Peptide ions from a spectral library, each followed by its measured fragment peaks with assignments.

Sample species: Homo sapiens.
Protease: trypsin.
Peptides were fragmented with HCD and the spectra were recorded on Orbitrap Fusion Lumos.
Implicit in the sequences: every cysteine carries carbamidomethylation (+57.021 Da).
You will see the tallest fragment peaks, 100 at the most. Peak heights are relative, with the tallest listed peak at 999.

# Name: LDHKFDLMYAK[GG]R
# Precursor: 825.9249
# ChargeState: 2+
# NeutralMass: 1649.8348
Product m/z|intensity|ion
1157.578|999|y8
178.220|745|
712.372|503|y10²⁺ iso1
711.874|455|y10²⁺
1010.511|319|y7
1285.674|282|y9
895.480|241|y6
366.176|239|b3
817.422|175|parent-NH3²⁺
782.395|172|y5
266.161|154|int. HK
494.269|125|b4
643.842|124|
769.392|106|y11²⁺
641.344|101|b5
379.913|82|
528.255|81|int. DHKF
Assignment confidence: high

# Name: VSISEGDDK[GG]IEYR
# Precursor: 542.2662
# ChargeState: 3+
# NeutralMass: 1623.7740
Product m/z|intensity|ion
178.207|999|
178.227|992|
173.128|442|
580.309|416|y4
1325.615|412|y10
1109.531|391|y8
663.304|390|y10²⁺
338.180|373|y2
201.123|348|
183.112|338|
467.223|311|y3
646.990|272|
175.119|270|y1
719.846|229|y11²⁺
709.360|227|
606.288|223|
555.261|202|y8²⁺
587.299|201|
693.396|201|
720.357|199|
587.810|196|
832.438|185|
751.370|185|
159.112|177|a2
646.326|173|
185.162|168|
187.106|165|b2
176.114|134|
172.385|129|
161.256|129|
136.076|122|Y immonium
Assignment confidence: high